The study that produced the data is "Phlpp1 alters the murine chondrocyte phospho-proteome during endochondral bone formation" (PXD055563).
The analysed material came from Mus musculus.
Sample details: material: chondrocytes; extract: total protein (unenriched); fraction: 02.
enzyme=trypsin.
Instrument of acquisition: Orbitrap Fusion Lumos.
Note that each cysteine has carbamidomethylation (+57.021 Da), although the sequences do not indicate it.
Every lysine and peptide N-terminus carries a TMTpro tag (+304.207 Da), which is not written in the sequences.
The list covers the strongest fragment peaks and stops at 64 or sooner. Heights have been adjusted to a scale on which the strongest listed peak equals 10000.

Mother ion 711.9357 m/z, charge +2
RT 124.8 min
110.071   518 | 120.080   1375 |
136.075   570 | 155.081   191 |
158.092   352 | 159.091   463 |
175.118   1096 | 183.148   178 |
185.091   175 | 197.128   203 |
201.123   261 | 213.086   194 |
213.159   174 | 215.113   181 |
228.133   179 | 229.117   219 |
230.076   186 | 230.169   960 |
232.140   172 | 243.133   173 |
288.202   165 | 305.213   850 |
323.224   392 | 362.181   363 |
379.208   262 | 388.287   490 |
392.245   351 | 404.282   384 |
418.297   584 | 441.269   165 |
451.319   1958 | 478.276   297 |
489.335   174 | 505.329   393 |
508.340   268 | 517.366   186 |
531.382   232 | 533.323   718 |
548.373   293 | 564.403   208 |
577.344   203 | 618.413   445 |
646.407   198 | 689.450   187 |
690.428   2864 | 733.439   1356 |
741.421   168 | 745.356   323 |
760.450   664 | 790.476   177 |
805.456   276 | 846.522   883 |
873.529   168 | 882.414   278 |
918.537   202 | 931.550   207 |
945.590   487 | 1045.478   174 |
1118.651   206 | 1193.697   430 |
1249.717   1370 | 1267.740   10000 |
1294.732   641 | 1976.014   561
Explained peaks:
175.118,y1
232.140,y2
379.208,y3
478.276,y4
577.344,y5
690.428,y6
805.456,y7
918.537,y8
392.245,b1
505.329,b2
618.413,b3
733.439,b4
846.522,b5
945.590,b6
158.092,y1-NH3
215.113,y2-NH3
362.181,y3-NH3
441.269,int. LDLV
120.080,immonium F
305.213,tag ion
Peptide call: SLLDLVVFGR
Assignment confidence: 99%
Competing matches: none
Theoretical neutral mass: 1421.8567 Da; Share of listed intensity explained: 32%; Cleavages seen: 9 of 9; Protein match: Succinate dehydrogenase [ubiquinone] flavoprotein subunit, mitochondrial (Sdha, Q8K2B3); Position in protein: 456-465; Protein's organism: Mus musculus; Termini: one end was not made by the enzyme; Stretches of unproven order: none